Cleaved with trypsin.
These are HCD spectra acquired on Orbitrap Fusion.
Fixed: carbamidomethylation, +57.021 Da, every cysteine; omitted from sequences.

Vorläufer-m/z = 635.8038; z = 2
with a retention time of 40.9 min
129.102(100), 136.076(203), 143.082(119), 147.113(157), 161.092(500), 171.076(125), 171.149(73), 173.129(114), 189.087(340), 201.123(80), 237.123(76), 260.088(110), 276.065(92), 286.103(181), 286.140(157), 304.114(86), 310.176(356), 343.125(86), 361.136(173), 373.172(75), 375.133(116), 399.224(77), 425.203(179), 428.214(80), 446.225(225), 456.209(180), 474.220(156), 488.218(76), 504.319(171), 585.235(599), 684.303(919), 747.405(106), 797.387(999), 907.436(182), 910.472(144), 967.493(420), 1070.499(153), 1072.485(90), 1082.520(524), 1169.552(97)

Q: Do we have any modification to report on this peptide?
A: None to report.

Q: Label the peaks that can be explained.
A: 147.113: y1, 310.176: y2, 425.203: y3, 585.235: y4, 684.303: y5, 797.387: y6, 910.472: y7, 967.493: y8, 1082.520: y9, 1169.552: y10, 189.087: b2, 304.114: b3, 361.136: b4, 474.220: b5, 129.102: y1-18, 171.076: b2-18, 286.103: b3-18, 343.125: b4-18, 456.209: b5-18, 161.092: a2, 446.225: a5, 260.088: internal SDG, 276.065: internal CD, 286.140: internal DGL, 373.172: internal SDGL, 375.133: internal VCD, 399.224: internal DGLI, 488.218: internal IVCD, 136.076: immonium Y

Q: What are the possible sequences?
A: TSDGLIVCDYK
Chance of being right: 0.99
Also possible: none

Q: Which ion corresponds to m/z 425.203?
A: m/z 425.203: y3, the last 3 residues (DYK), charge 1+.